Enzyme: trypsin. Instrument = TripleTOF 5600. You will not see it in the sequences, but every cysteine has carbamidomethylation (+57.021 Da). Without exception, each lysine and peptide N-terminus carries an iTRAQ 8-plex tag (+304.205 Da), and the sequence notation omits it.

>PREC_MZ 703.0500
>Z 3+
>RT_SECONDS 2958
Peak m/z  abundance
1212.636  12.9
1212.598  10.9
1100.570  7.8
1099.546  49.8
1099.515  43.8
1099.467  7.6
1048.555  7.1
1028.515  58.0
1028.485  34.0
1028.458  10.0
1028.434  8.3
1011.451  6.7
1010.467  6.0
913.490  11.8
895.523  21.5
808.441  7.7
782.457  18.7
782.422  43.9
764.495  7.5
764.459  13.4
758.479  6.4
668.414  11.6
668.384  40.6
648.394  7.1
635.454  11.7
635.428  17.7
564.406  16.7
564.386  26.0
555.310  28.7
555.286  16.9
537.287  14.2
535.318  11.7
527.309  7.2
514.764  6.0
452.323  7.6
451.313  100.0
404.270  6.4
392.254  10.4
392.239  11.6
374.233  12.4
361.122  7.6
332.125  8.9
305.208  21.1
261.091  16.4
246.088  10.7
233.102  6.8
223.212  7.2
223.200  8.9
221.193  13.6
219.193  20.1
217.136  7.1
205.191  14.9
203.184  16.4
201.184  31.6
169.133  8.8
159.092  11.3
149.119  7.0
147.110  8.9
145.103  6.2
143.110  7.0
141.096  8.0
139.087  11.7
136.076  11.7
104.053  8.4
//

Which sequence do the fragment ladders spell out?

Since the precursor at m/z 703.0500 has charge 3+, its neutral mass is 2106.128 Da.

y series, read from the C-terminus, beginning at water plus a proton (19.018):
y1 451.313: +432.295 = K(+304.21)
y2 564.406: +113.093 = L/I
y3 635.428: +71.022 = A
y5 895.523: +260.095 = a gap that may be E + M (this step gives no order)
How far from the last y ion to MH+? 1211.61 = residues left unassigned

b-ion ladder, read starting at the N-terminus, from a single proton (1.007):
b1 392.239: +391.232 = S with the terminal +304.21
b2 555.310: +163.071 = Y
b3 668.384: +113.074 = L/I
b4 782.422: +114.038 = N
b(n) 1099.546: +317.124 = a gap that may be M + W (this step gives no order)
b(n) 1212.636: +113.090 = L/I

That gives SYLN[317.124]L[260.095]ALK; these steps do not settle the rest. I and L are not distinguished.

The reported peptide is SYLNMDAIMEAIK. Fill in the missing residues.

MDA weighs 317.105, for the gap of 317.124.
ME weighs 260.083, for the gap of 260.095.
Peptide mass: 2106.131 Da (calculated).

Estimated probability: 99%
Fragment annotation: 451.31 = y1, 1028.52 = b6, 1099.55 = b7, 782.42 = b4, 668.38 = b3, 555.31 = b2, 895.52 = y5, 635.43 = y3, 564.41 = y2, 261.09 = ME internal, 537.29 = b2-H2O, 1212.64 = b8, 374.23 = y4-NH3^2, 913.49 = b5, 136.08 = Y immonium, 392.24 = b1, 104.05 = M immonium, 361.12 = NMD internal, 764.50 = y4, 527.31 = a2